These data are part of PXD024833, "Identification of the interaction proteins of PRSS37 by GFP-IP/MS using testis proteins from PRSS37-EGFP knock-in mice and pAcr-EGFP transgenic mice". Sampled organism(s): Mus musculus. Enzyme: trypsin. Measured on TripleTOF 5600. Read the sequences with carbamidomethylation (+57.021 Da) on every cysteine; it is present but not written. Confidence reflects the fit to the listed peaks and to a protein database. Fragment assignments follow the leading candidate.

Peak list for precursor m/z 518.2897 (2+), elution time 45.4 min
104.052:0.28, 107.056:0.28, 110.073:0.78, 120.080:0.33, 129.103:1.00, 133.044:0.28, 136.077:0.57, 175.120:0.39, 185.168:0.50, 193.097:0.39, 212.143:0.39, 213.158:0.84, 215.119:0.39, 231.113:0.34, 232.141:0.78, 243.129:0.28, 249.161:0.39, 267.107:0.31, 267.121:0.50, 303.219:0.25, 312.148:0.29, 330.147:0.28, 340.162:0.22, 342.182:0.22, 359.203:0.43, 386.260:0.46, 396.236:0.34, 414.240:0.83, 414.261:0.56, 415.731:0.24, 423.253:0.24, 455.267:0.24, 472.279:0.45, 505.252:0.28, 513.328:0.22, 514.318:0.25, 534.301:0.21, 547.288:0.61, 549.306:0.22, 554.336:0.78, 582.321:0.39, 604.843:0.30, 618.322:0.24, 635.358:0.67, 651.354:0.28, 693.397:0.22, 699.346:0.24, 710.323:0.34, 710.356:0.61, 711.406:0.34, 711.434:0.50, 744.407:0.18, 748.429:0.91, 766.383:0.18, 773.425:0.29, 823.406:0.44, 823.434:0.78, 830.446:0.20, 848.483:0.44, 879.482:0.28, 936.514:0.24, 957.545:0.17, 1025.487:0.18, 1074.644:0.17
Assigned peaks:
175.12,y1 +R
232.14,y2 +G
547.29,y5 +SLD
710.36,y6 +Y
823.43,y7 +L
936.51,y8 +L
213.16,b2 +VL
330.15,y3-NH3
185.17,a2
136.08,immonium Y
Proposed sequence: VLLYSLDGR, probability 90%
Species: Mus musculus; Observed mass: 1034.565 Da; Residues the ladder does not order: S5-D7